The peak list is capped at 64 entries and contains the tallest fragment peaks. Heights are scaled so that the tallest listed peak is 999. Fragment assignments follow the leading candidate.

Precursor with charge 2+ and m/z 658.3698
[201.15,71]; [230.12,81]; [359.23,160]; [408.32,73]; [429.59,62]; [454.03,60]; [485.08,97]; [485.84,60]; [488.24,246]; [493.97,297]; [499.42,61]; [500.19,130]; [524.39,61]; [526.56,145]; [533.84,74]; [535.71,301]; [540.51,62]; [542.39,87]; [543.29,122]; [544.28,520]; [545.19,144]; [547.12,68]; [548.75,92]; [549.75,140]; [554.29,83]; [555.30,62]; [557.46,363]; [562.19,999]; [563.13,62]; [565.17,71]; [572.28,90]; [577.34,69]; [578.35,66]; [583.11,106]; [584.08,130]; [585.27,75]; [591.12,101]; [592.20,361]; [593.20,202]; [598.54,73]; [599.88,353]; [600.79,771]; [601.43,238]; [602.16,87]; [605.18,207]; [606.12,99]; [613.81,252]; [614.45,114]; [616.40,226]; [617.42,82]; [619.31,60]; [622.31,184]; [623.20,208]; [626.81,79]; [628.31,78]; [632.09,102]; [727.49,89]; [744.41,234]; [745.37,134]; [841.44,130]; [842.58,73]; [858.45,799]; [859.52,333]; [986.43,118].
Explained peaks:
* 359.23 = y3 +RIA
* 488.24 = y4 +E
* 616.40 = y5 +K
* 744.41 = y6 +Q
* 858.45 = y7 +N
* 986.43 = y8 +K
* 493.97 = y8^2+
* 544.28 = y9^2+ +T
* 600.79 = y10^2+ +L
* 572.28 = b5
* 557.46 = b9^2+
* 613.81 = b10^2+ +I
* 841.44 = y7-NH3
* 554.29 = b5-H2O
* 201.15 = a2
* 617.42 = y5 13C
* 745.37 = y6 13C
* 842.58 = y7-NH3 13C
* 859.52 = y7 13C
Interpretation: DLTKNQKERIA, probability 0.99
Chemical formula: C55H98N18O19; Error: -0.4 ppm; Bonds covered: 10 of 10; From protein: Probable coatomer subunit beta' (sec27, O42937); Protein positions: 776-786; Taxon: Schizosaccharomyces pombe; Residues whose order the peaks leave open: none

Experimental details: The sample comes from Schizosaccharomyces pombe OY26. Recorded for this sample: strain: oy26; material: whole cell lysate; extract: in-gel digest with AspN. Digestion protease: Asp-N. Which instrument and fragmentation? LTQ Orbitrap Elite and CID. Low-resolution MS/MS; allow 0.5 m/z on fragment masses.